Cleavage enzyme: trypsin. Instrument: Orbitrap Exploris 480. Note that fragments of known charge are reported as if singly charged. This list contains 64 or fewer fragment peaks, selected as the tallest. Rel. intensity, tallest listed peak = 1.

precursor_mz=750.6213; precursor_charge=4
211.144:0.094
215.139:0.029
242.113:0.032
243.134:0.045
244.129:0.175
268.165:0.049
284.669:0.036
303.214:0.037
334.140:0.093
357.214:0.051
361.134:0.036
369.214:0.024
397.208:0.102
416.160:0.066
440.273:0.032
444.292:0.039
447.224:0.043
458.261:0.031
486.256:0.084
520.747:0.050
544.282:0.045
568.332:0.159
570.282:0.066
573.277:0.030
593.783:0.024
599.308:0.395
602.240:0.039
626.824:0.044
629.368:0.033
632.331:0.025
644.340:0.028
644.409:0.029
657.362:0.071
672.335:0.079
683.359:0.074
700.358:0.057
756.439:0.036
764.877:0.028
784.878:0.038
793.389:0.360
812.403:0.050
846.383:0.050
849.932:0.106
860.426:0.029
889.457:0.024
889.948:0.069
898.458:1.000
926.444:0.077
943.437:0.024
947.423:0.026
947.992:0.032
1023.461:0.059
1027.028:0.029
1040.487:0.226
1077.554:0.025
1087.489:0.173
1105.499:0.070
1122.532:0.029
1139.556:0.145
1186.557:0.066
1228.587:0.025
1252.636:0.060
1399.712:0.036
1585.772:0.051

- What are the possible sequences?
  SGVLEWC(pam)TGTVPIGEFLVNNEDGAHKR
Confidence: strong, 90%
Competing matches: none found

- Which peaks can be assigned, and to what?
  - internal PI, 211.144
- internal LE-CO, 215.139
- internal LE, 243.134
- b3, 244.129
- internal PIG, 268.165
- y5(2+), 284.669
- y2, 303.214
- internal GEF, 334.140
- b4, 357.214
- internal WC(pam), 361.134
- internal PIGE, 397.208
- y3, 440.273
- internal IGEF, 447.224
- a5, 458.261
- b5, 486.256
- y9(2+), 520.747
- y5, 568.332
- y10(2+), 570.282
- y16(3+), 599.308
- y11(2+), 626.824
- y17(3+), 632.331
- a6, 644.340
- internal PIGEFL, 657.362
- b6, 672.335
- y6, 683.359
- y12(2+), 700.358
- y13(2+), 764.877
- y14-NH3(2+), 784.878
- y14(2+), 793.389
- y7, 812.403
- b7, 846.383
- y15(2+), 849.932
- y16-H2O(2+), 889.457
- y16-NH3(2+), 889.948
- y16(2+), 898.458
- y8, 926.444
- b8, 947.423
- y17(2+), 947.992
- y9-NH3, 1023.461
- y19(2+), 1027.028
- y9, 1040.487
- y20(2+), 1077.554
- b10-H2O, 1087.489
- b10, 1105.499
- y10-NH3, 1122.532
- y10, 1139.556
- b11-H2O, 1186.557
- y11, 1252.636
- y12, 1399.712
- y14, 1585.772